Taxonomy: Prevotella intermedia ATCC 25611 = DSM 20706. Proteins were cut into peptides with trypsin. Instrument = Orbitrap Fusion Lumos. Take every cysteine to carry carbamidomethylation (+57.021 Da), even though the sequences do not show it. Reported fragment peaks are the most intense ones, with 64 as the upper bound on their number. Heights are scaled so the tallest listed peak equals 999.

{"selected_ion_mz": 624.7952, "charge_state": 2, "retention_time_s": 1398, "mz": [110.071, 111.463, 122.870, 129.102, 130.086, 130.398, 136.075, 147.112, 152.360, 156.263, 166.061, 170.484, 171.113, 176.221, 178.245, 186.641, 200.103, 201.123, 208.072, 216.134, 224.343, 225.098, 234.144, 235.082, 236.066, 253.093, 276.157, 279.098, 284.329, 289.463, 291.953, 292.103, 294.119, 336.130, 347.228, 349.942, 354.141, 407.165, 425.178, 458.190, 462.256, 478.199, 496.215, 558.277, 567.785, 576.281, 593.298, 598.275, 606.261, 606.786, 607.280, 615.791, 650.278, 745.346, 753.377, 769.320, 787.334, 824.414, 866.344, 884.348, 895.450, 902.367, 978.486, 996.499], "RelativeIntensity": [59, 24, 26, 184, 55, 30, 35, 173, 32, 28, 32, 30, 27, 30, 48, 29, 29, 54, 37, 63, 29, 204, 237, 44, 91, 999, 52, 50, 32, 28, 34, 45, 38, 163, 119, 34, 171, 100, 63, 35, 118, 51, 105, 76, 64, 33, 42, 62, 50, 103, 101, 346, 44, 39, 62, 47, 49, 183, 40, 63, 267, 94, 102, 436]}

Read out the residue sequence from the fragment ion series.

The precursor at m/z 624.7952 with charge 2+ has a neutral mass of 1247.576 Da.

y-ion ladder, read starting at the C-terminus, from H2O plus a proton (19.018):
y1 147.112: +128.094 = K
y2 234.144: +87.032 = S
y3 347.228: +113.084 = L/I
y4 462.256: +115.028 = D
y6 753.377: +291.121 = a gap that fits Q + Y (order open)
y7 824.414: +71.037 = A
y8 895.450: +71.036 = A
y9 996.499: +101.049 = T
The last y ion falls 252.08 short of MH+, which corresponds to a gap that fits D + H (order open)

b fragments, read from the N-terminus, starting with one proton (1.007):
b2 253.093: +252.086 = a gap that fits D + H (order open)
b3 354.141: +101.048 = T
b4 425.178: +71.037 = A
b5 496.215: +71.037 = A
b7 787.334: +291.119 = a gap that fits Q + Y (order open)
b8 902.367: +115.033 = D
Whole peptide (MH+, less water) minus the last b ion: 328.21 = an open gap

So far the sequence reads <gap 252.086>TAA<gap 291.119>DLSK, with masses in place of the unread parts. L is written for L/I.

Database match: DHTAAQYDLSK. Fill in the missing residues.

DH accounts for the 252.086 gap (calc. 252.086).
QY accounts for the 291.119 gap (calc. 291.122).
The peptide's calculated mass is 1247.578 Da.

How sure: 99%
Peak identities:
immonium H 110.071
y1-H2O 129.102
y1-NH3 130.086
immonium Y 136.075
y1 147.112
internal AQ 200.103
internal LS 201.123
y2-H2O 216.134
a2 225.098
y2 234.144
b2-H2O 235.082
b2 253.093
internal YD 279.098
b3-H2O 336.130
y3 347.228
b3 354.141
b4-H2O 407.165
b4 425.178
y4 462.256
b5-H2O 478.199
b5 496.215
y10-H2O++ 558.277
b6-H2O 606.261
precursor-H2O++ 615.791
y6 753.377
b7-H2O 769.320
b7 787.334
y7 824.414
b8-H2O 884.348
y8 895.450
b8 902.367
y9-H2O 978.486
y9 996.499